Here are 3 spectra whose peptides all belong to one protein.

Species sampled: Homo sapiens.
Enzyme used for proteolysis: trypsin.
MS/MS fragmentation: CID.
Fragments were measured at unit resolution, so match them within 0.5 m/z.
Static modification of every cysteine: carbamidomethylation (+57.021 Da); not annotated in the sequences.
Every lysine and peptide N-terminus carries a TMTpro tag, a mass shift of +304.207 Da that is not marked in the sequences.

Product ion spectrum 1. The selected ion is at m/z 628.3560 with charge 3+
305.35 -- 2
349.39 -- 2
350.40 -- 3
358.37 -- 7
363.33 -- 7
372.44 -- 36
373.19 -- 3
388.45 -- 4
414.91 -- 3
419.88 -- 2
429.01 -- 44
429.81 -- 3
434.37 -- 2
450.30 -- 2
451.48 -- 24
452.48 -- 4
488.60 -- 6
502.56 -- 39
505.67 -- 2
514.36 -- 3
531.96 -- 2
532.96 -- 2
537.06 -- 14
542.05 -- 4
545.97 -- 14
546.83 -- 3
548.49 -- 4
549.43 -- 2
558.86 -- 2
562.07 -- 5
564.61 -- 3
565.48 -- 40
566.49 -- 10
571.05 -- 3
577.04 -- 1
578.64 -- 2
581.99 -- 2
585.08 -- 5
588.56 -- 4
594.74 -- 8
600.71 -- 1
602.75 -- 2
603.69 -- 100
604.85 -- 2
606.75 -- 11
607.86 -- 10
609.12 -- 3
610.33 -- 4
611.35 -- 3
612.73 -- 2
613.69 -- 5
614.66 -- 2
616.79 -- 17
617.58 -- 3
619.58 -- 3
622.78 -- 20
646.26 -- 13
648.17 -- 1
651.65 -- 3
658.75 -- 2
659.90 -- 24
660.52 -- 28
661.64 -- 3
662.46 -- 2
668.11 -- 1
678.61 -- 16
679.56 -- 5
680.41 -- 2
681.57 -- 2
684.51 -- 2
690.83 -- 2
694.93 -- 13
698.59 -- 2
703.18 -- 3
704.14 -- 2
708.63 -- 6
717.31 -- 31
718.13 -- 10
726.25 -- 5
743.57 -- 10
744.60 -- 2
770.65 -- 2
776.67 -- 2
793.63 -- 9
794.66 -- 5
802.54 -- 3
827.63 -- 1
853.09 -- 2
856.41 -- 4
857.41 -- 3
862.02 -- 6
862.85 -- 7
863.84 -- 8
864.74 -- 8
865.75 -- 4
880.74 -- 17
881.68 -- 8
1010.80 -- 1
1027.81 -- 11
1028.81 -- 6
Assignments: y1 = 451.48, y2 = 565.48, y3 = 678.61, y4 = 793.63, y5 = 880.74, y6 = 1027.81, y7 2+ = 571.05, b4 = 743.57, b4 2+ = 372.44, b5 2+ = 429.01, b6 2+ = 502.56, b7 2+ = 545.97, b8 2+ = 603.69, b9 2+ = 659.90, b10 2+ = 717.31, y2-NH3 = 548.49, b7-H2O 2+ = 537.06, prec-H2O 3+ = 622.78, y1 13C = 452.48, y2 13C = 566.49, y3 13C = 679.56, b4 13C = 744.60, y4 13C = 794.66, y5 13C = 881.68, y6 13C = 1028.81
Top hit: EATHLFSDLNK
Probability correct: 99%

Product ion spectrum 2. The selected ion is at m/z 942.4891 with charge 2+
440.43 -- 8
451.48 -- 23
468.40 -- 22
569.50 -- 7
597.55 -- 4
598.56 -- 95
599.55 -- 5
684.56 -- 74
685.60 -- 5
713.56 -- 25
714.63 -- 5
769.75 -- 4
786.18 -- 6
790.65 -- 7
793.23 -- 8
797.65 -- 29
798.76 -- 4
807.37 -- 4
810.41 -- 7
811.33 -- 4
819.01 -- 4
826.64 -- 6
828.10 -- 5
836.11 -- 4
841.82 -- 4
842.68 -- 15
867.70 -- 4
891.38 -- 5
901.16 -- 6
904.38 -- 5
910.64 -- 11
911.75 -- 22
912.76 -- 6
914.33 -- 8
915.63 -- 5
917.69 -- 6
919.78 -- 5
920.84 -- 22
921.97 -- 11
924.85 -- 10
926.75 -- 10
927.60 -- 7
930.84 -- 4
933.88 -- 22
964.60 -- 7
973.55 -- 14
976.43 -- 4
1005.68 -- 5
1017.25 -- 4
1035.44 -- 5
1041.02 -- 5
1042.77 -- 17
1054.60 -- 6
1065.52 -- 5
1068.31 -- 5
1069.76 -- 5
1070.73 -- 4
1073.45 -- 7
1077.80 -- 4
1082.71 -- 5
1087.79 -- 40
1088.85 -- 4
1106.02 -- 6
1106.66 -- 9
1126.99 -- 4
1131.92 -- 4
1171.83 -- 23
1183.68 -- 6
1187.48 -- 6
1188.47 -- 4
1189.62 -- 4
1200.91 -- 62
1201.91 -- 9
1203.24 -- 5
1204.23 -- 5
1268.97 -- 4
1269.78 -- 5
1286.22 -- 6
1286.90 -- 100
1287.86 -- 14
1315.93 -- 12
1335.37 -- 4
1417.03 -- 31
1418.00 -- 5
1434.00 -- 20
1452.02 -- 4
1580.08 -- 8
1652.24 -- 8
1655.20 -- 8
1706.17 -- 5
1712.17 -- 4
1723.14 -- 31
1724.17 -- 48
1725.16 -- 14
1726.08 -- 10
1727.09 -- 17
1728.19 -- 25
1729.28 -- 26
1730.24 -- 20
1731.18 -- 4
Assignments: y1 = 451.48, y2 = 598.56, y3 = 713.56, y4 = 842.68, y5 = 973.55, y6 = 1087.79, y7 = 1200.91, y8 = 1315.93, y9 = 1417.03, b1 = 468.40, b2 = 569.50, b3 = 684.56, b4 = 797.65, b5 = 911.75, b6 = 1042.77, b7 = 1171.83, b8 = 1286.90, b9 = 1434.00, y6-H2O = 1069.76, b8-NH3 = 1269.78, a1 = 440.43, a4 = 769.75, prec-H2O 2+ = 933.88, y2 13C = 599.55, b3 13C = 685.60, y3 13C = 714.63, b4 13C = 798.76, b5 13C = 912.76, y6 13C = 1088.85, y7 13C = 1201.91, b8 13C = 1287.86, y9 13C = 1418.00
Top hit: YTDINMEDFK
Probability correct: 99%

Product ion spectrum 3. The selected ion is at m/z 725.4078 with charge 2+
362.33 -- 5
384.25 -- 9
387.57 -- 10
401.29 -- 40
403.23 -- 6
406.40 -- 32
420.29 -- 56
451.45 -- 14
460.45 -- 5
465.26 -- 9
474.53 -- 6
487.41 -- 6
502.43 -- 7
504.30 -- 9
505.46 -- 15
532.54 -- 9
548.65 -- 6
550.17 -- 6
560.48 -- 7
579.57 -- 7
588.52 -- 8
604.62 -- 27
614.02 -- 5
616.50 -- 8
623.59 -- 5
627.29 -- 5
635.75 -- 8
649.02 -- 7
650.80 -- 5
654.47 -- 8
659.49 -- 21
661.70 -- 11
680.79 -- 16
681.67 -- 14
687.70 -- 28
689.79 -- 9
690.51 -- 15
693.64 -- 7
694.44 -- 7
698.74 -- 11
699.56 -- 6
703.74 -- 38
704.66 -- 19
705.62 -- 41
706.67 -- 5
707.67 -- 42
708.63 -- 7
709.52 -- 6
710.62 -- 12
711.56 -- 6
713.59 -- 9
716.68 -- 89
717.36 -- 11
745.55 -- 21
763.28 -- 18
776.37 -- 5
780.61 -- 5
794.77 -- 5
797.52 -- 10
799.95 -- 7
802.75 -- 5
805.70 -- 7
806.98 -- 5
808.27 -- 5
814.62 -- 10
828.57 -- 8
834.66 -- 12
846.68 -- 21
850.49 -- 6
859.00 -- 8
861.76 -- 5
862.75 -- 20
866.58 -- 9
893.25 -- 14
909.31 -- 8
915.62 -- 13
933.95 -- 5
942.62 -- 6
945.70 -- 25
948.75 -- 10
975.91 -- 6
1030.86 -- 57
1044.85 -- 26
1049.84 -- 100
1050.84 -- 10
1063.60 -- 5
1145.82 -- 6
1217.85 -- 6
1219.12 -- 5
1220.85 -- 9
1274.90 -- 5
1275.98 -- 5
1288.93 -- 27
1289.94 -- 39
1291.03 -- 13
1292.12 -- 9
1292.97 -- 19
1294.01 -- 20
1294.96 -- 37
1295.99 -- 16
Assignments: y3 = 420.29, y6 = 745.55, y7 = 846.68, y8 = 945.70, y9 = 1044.85, b1 = 406.40, b2 = 505.46, b3 = 604.62, b4 = 705.62, b5 = 802.75, b6 = 915.62, b7 = 1030.86, y7-H2O = 828.57, b2-H2O = 487.41, b4-H2O = 687.70, prec-H2O 2+ = 716.68, b4 13C = 706.67
Top hit: TVVTPLDMNR
Probability correct: 99%

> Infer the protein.
DNA topoisomerase 2-binding protein 1 (TOPBP1, Q92547).